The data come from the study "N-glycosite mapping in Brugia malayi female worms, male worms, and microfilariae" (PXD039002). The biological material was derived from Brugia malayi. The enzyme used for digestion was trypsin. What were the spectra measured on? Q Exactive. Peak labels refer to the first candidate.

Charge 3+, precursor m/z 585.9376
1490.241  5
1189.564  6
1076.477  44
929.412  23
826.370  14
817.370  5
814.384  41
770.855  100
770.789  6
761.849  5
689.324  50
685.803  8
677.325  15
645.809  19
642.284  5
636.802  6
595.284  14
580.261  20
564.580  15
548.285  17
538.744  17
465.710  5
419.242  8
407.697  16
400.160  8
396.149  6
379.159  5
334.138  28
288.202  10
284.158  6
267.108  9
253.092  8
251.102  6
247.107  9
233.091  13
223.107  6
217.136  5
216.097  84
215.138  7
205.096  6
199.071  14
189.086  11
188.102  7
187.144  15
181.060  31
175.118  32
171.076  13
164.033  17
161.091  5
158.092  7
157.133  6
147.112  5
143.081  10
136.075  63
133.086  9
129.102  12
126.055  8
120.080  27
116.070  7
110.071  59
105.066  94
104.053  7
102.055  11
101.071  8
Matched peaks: 101.071: imm(Q), 102.055: imm(E), 104.053: imm(M), 110.071: imm(H), 120.080: imm(F), 136.075: imm(Y), 158.092: y1-NH3, 161.091: internal ST-CO, 171.076: internal ST-H2O, 175.118: y1, 187.144: internal TI-CO, 188.102: a2, 189.086: internal ST, 199.071: b2-NH3, 215.138: internal TI, 216.097: b2, 223.107: internal YS-CO, 233.091: internal YS-H2O, 251.102: internal YS, 253.092: internal DH, 267.108: internal HE, 288.202: y2, 379.159: b3, 396.149: internal HEE, 400.160: internal FDH, 407.697: y6++, 419.242: y3, 538.744: y8++, 548.285: y4, 580.261: precursor-NH3+++, 595.284: y9++, 636.802: y10-H2O++, 645.809: y10++, 677.325: y5, 689.324: y11++, 761.849: y12-H2O++, 770.855: y12++, 814.384: y6, 826.370: y13-NH3++, 929.412: y7, 1076.477: y8, 1189.564: y9
Ranking: {"SQYSTIFDHEEMLR": 0.99}
Mods: none
Error: -1.4 ppm
Bond coverage: 12 of 13
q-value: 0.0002
Source protein: Exportin-2 (bma-xpo-2, A0A0J9XM89)
Residues: 343-356